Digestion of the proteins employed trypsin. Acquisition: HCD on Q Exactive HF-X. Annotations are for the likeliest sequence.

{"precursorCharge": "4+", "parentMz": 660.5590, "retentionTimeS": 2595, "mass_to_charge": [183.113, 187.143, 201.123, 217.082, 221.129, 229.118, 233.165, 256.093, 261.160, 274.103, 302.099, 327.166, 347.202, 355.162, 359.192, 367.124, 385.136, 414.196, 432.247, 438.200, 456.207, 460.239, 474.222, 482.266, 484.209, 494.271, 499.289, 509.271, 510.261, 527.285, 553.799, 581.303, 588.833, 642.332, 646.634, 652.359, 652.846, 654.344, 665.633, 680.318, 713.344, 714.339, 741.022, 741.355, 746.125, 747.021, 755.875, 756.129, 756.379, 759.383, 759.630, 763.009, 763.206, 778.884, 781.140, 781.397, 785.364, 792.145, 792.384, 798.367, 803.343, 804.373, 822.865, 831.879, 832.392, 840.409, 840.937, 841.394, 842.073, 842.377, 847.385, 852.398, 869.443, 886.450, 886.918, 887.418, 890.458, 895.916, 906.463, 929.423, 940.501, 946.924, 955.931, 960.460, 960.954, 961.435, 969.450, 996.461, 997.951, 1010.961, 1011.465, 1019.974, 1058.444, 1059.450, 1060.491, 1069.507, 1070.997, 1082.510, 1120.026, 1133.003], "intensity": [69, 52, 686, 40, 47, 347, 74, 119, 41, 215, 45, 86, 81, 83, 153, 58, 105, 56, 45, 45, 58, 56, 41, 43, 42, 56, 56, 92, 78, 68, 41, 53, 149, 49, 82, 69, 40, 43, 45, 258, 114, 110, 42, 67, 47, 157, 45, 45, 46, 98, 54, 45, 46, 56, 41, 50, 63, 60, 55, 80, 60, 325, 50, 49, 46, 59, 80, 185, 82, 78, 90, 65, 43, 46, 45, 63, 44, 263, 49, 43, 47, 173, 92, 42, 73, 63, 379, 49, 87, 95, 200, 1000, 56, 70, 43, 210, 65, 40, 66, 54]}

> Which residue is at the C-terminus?
K, lysine.

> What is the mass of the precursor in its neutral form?
It is 2638.207 Da, since (m/z − 1.00728) × 4 gives that value.

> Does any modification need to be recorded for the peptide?
The answer is no.

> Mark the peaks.
y3 +PDK = 359.192, y4 +T = 460.239, y12++ = 714.339, y14++ +FE = 852.398, y15++ +S = 895.916, y16++ +F = 969.450, y16+++ = 646.634, y17++ +T = 1019.974, y17+++ = 680.318, y18++ +V = 1069.507, y18+++ = 713.344, y19++ +T = 1120.026, y19+++ = 747.021, y20+++ +D = 785.364, y21+++ +G = 804.373, y22+++ +E = 847.385, b2 +VE = 229.118, y15-H2O++ = 886.918, y17-H2O++ = 1010.961, y17-NH3++ = 1011.465, b17-H2O++ = 955.931, a2 = 201.123, int(DT) = 217.082, int(GDT-H2O) = 256.093, int(GDT) = 274.103, int(EGD) = 302.099, y15-H2O++ M+1 = 887.418

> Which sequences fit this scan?
VEGDTVTFSFEMRSGREHNTPDK (confident, 99%)

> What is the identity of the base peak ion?
m/z 1019.974 is assigned as y17++, that is, the last 17 residues (TFSFEMRSGREHNTPDK), charge 2+.

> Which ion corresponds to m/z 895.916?
m/z 895.916 represents y15++, namely the last 15 residues (SFEMRSGREHNTPDK), charge 2+.

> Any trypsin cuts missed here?
n = 2; after R13 and R16.